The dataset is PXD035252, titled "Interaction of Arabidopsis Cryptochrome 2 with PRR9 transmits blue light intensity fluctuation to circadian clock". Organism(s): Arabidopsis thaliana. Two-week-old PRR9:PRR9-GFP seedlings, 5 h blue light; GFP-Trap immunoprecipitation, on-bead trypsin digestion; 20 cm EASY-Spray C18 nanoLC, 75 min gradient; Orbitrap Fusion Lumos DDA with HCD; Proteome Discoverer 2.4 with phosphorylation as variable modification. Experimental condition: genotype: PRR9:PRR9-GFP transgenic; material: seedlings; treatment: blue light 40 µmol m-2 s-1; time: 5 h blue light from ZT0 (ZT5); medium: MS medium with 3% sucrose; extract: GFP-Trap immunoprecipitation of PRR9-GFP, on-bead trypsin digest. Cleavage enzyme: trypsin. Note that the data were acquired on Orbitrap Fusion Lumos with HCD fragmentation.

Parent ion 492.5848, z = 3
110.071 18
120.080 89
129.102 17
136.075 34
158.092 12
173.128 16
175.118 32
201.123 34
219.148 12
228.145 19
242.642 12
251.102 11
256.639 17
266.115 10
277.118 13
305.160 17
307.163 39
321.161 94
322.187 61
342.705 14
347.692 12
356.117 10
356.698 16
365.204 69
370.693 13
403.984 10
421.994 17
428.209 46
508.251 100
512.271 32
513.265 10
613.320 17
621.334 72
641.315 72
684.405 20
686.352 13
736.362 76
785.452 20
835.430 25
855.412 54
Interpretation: ARHFEVDLGEFR [very high]
Elemental formula: C66H98N20O19; Calculated monoisotopic mass: 1474.7317 Da; Error: +0.6 ppm; Backbone bonds with an ion: 10 of 11; From protein: Delta(24)-sterol reductase (DIM, Q39085); Species: Arabidopsis thaliana; Order not fixed by the main ion series: A1-R2
Peak assignments: 508.251 y4, 321.161 b5++, 120.080 F immonium, 736.362 y6, 621.334 y5, 641.315 b5, 365.204 b3, 322.187 y2, 855.412 b7, 428.209 b7++, 175.118 y1, 512.271 b4, 835.430 y7, 228.145 b2, 110.071 H immonium, 256.639 b4++, 613.320 a5, 305.160 y2-NH3, 277.118 int FE, 370.693 b6++, 158.092 y1-NH3, 513.265 b9++